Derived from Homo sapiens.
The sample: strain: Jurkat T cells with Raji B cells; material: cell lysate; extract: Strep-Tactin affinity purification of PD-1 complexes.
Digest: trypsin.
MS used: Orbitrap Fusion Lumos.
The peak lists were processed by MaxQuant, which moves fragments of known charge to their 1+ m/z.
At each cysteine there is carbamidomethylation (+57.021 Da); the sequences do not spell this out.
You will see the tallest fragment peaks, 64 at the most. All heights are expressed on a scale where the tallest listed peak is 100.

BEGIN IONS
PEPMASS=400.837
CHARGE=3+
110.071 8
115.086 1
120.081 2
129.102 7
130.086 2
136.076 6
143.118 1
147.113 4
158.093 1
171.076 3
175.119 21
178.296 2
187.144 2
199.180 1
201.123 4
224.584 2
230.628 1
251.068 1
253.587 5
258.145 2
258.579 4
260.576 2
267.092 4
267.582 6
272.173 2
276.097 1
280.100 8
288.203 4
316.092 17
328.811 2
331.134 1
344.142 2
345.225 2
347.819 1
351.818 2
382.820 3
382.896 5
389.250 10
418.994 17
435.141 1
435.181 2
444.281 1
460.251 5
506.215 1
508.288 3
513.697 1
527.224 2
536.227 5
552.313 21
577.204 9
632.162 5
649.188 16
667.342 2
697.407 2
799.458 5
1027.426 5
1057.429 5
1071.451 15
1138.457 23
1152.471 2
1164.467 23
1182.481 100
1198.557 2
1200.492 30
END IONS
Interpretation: no confident match